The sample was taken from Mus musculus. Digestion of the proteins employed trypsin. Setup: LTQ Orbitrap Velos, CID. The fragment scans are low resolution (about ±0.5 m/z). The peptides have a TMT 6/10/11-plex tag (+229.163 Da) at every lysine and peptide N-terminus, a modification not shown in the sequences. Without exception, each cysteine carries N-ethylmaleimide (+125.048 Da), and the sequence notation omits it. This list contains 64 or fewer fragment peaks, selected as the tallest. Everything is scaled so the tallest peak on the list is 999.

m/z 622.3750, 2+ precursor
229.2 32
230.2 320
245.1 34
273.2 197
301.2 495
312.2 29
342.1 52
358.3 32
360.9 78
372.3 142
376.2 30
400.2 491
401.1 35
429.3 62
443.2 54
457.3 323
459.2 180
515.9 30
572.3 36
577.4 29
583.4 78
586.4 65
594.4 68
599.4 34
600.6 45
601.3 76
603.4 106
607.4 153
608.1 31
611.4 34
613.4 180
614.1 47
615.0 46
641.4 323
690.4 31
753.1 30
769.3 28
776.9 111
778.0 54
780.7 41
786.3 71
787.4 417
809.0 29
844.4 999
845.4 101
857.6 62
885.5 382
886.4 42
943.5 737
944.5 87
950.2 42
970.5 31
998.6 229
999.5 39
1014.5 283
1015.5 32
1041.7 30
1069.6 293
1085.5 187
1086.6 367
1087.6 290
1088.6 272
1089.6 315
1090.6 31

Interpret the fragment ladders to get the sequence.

Taking the precursor at m/z 622.3750 with its charge of 2+, we get a neutral mass of 1242.735 Da.

The y ions, taken from the C-terminus, build up from water plus a proton (19.018):
y(n) 603.4: +584.4 = residues left unassigned
y(n) 690.4: +87.0 = S
y(n) 787.4: +97.0 = P
y(n) 844.4: +57.0 = G
y(n) 943.5: +99.1 = V
Subtract the last y ion from the whole peptide (MH+): 300.2 = A with the terminal +229.16

Start at 1.007 (a proton) and follow the b series from the N-terminus:
b1 301.2: +300.2 = A with the terminal +229.16
b2 400.2: +99.0 = V
b3 457.3: +57.1 = G
b5 641.4: +184.1 = a gap that fits A + L/I, or P + S (order open)
b7 885.5: +244.1 = a gap that fits D + E, or F + P, or L/I + M, or M(+15.99) + P (order open)
b8 998.6: +113.1 = L/I
b9 1069.6: +71.0 = A
Spacing between the final b ion and MH+ minus water: 156.1 = R

So far the sequence reads AVGPS<gap 244.1>LAR, with masses in place of the unread parts. I and L are not distinguished.

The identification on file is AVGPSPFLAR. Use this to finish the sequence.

PF accounts for the 244.1 gap (calc. 244.121).
Calculated mass 1242.729 Da; observed 1242.735 Da.

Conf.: 99%
Fragment ions: y5 603.4, y6 690.4, y7 787.4, y8 844.4, y9 943.5, b1 301.2, b2 400.2, b3 457.3, b5 641.4, b7 885.5, b8 998.6, b9 1069.6, y2-NH3 229.2, y3-NH3 342.1, y5-NH3 586.4, y7-H2O 769.3, a1 273.2, a2 372.3, a3 429.3, a8 970.5, p-H2O 2+ 613.4, b2 isotope 401.1, y8 isotope 845.4, b7 isotope 886.4, y9 isotope 944.5, b8 isotope 999.5